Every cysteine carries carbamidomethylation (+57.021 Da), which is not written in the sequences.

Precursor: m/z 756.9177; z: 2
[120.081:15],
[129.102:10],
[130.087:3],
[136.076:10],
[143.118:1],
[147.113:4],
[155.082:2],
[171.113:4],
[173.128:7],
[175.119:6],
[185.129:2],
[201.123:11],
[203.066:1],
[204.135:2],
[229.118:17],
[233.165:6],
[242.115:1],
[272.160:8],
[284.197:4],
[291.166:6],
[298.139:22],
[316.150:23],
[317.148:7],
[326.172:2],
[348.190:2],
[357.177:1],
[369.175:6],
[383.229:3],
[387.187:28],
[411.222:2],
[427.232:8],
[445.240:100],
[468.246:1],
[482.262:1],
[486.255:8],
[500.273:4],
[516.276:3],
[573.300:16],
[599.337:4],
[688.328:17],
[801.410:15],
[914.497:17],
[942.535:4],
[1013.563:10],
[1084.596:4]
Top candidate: IDSLAVLIDGAPGSGK (prob. 99%)
Calculated mass: 1511.8195 Da; Bonds covered: 14 of 15; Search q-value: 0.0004; Protein's organism: Leishmania mexicana; Measured neutral mass: 1511.821 Da; Stretches of unproven order: I1-D2
Fragment ions:
[120.081:15] "none",
[129.102:10] "y1-H2O",
[130.087:3] "y1-NH3",
[136.076:10] "none",
[143.118:1] "int(AV-CO)",
[147.113:4] "y1",
[155.082:2] "int(PG)",
[171.113:4] "int(AV)",
[173.128:7] "none",
[175.119:6] "none",
[185.129:2] "int(LA)",
[201.123:11] "a2",
[203.066:1] "int(DS)",
[204.135:2] "y2",
[229.118:17] "b2",
[233.165:6] "none",
[242.115:1] "int(PGS)",
[272.160:8] "int(SLA)",
[284.197:4] "int(LAV)",
[291.166:6] "y3",
[298.139:22] "b3-H2O",
[316.150:23] "b3",
[317.148:7] "none",
[326.172:2] "none",
[348.190:2] "y4",
[357.177:1] "int(IDGA)",
[369.175:6] "none",
[383.229:3] "none",
[387.187:28] "int(DSLA)",
[411.222:2] "b4-H2O",
[427.232:8] "y5-H2O",
[445.240:100] "y5",
[468.246:1] "none",
[482.262:1] "b5-H2O",
[486.255:8] "none",
[500.273:4] "b5",
[516.276:3] "y6",
[573.300:16] "y7",
[599.337:4] "b6",
[688.328:17] "y8",
[801.410:15] "y9",
[914.497:17] "y10",
[942.535:4] "none",
[1013.563:10] "y11",
[1084.596:4] "y12"

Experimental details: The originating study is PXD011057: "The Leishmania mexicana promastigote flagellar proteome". Taxonomy: Leishmania mexicana MHOM/GT/2001/U1103. Calcium shock and shearing, sucrose gradient centrifugation, 1% octylglucoside soluble/insoluble split; SDS-PAGE lanes cut into eight gel slices, TCEP/iodoacetamide, PNGase F deglycosylation, trypsin digestion, C18 desalting; Ultimate 3000 RSLCnano coupled to Q Exactive Orbitrap. Recorded for this sample: run type: fraction series; time: promastigote stage; material: deflagellated cell bodies; extract: detergent-soluble (1% octylglucoside supernatant); fraction: gel slice 3. Protease: trypsin. Tandem mass spectra were obtained on Q Exactive.